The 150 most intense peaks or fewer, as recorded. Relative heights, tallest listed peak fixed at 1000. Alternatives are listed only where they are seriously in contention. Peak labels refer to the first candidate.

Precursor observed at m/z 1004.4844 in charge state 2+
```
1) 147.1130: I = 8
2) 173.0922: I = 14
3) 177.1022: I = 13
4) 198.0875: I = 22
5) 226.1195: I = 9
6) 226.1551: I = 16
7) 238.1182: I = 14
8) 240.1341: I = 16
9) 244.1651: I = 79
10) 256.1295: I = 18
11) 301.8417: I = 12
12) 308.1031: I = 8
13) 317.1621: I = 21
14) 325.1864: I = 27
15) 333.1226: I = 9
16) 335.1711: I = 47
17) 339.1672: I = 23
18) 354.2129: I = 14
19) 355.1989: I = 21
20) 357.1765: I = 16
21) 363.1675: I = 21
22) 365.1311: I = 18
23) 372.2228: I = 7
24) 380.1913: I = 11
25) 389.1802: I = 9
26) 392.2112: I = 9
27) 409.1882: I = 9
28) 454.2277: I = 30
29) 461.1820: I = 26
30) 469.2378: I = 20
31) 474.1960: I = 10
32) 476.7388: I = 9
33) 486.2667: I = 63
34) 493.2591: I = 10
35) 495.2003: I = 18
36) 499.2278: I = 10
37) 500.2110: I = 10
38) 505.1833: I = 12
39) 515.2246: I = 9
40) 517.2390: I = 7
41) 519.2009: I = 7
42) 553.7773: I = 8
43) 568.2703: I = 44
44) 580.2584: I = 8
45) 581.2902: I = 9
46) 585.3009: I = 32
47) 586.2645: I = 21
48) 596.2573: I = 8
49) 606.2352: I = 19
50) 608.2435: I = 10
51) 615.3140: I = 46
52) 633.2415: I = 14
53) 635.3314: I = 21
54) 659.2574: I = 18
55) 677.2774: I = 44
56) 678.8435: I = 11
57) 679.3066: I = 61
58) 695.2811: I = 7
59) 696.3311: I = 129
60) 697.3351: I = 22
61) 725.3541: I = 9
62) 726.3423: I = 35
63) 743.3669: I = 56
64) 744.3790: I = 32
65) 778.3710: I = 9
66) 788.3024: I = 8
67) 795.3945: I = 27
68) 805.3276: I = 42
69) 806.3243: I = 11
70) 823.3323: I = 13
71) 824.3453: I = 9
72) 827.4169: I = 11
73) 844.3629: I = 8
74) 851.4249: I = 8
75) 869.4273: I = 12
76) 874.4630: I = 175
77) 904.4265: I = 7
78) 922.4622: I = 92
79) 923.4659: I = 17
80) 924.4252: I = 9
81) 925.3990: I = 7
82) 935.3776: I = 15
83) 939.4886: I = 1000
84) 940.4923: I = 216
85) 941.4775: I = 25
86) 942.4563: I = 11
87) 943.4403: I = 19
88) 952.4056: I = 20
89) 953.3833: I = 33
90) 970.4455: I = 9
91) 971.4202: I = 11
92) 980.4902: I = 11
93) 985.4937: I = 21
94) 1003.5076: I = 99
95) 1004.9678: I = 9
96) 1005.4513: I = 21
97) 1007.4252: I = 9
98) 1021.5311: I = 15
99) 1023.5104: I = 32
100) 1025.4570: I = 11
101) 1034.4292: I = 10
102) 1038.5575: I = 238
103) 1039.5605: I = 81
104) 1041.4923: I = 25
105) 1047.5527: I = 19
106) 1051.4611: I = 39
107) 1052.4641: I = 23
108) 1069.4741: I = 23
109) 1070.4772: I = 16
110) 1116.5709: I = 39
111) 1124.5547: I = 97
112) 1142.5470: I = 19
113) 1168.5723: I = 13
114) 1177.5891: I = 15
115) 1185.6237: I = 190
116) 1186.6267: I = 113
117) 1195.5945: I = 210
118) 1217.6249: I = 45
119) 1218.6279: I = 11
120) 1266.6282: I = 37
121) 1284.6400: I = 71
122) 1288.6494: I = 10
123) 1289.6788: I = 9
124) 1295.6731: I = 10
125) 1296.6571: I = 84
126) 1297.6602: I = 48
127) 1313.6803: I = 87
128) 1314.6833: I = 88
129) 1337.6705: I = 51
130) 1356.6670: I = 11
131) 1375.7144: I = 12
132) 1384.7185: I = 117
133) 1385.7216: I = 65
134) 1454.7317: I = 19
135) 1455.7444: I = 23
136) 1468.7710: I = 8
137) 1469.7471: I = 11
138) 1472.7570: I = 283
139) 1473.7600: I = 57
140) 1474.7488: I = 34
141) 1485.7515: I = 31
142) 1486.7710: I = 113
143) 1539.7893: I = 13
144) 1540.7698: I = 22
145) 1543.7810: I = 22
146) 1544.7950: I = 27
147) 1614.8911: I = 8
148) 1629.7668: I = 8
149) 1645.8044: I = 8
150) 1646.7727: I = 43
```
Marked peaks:
y8	939.4886
y9	1038.5575
y8 isotope	940.4923
y10	1185.6237
internal-PVQENQ	696.3311
y12	1384.7185
y10 isotope	1186.6267
y8-17	922.4622
y11 isotope	1314.6833
y11	1313.6803
y11-17	1296.6571
y9 isotope	1039.5605
y2	244.1651
y12 isotope	1385.7216
y4	486.2667
y6	743.3669
y11-17 isotope	1297.6602
a4	335.1711
y5	615.3140
internal-PVQEN	568.2703
b8-18	805.3276
b10-18	1051.4611
y6-17	726.3423
b9-17	953.3833
internal-PVQE	454.2277
internal-PVQ	325.1864
internal-C[+57.0215]TAQ	461.1820
internal-VQE-18	339.1672
b10	1069.4741
b10-18 isotope	1052.4641
internal-PVQENQ isotope	697.3351
b3-18	198.0875
y3-17	355.1989
b4	363.1675
y4-17	469.2378
b6-18	606.2352
y8-17 isotope	923.4659
internal-VQE	357.1765
b10 isotope	1070.4772
y2-18	226.1551
y9-17	1021.5311
y3-18	354.2129
internal-TA	173.0922
b8	823.3323
b5-18	505.1833
b8-18 isotope	806.3243
y11-18	1295.6731
internal-QENQ	500.2110
internal-QP	226.1195
internal-C[+57.0215]TA	333.1226
y6-18	725.3541
y14	1645.8044
internal-FC[+57.0215]	308.1031
y1	147.1130
y3	372.2228
b7	695.2811
Putative IDs:
1. GTGFC[+57.0215]TAQFVPVQENQPK, probability 0.99
Modifications: carbamidomethylation on C5 | Intensity explained: 58% | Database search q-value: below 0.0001 | From protein: Serine/threonine-protein phosphatase 4 regulatory subunit 3-like central domain-containing protein (SMACR_00966, A0A8S8ZWP2) | Protein positions: 30-47 | Organism: Sordaria macrospora | Order not fixed by the main ion series: G1-F4, C5-T6, P11-V12
Likely co-fragmented peptide: EAEKPAATATATAAALAPSATIEPAAAATSASK [z=3] - y4 392.2112, y5 493.2591, y7 635.3314, y10 874.4630, y11 1003.5076, b14 1284.6400, b16 1468.7710, y16 1472.7570, b17 1539.7893

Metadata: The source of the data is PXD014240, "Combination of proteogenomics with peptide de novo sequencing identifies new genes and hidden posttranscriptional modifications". The sample originates from Sordaria macrospora. Experimental condition: strain: R19027 (wild type); genotype: wild type; genome: PRJNA391581; material: mycelium; time: 7 days; medium: BMM liquid medium; method: trypsin digestion, pH 8. Digested with trypsin.